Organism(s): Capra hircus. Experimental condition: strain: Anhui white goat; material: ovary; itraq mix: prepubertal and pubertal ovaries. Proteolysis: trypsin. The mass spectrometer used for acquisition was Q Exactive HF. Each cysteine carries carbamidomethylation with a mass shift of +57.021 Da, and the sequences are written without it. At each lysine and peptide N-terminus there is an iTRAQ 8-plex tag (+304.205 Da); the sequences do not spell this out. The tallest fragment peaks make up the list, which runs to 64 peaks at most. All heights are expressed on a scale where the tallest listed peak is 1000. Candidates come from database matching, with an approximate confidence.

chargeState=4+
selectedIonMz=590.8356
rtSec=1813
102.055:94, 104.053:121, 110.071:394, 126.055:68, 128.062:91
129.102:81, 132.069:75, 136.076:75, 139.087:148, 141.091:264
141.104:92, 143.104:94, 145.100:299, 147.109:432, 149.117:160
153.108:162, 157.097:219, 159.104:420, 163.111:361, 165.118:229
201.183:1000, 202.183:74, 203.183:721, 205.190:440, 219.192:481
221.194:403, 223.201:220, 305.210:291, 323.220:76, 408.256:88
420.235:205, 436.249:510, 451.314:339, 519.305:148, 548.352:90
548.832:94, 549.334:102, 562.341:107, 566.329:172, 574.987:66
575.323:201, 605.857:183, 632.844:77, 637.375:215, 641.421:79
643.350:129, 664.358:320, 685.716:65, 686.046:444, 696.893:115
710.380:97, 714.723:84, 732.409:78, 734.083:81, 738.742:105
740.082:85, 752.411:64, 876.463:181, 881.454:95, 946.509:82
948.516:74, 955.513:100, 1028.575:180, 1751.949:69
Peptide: MIDKNLREDGEK
Probability correct: 99%
PTMs: only the fixed ones
Elemental formula: C80[13C]21H174N27[15N]3O31S
Precursor mass error: -7.0 ppm
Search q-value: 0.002
Peak identities:
  451.31 y1
  637.38 y3
  752.41 y4
  881.45 y5
  632.84 y8(2+)
  566.33 y9(3+)
  436.25 b1
  549.33 b2
  664.36 b3
  548.83 b4(2+)
  605.86 b5(2+)
  575.32 b9(3+)
  955.51 b11(2+)
  562.34 y2-18
  946.51 b11-18(2+)
  408.26 a1
  102.06 imm. E
  104.05 imm. M
  305.21 intact tag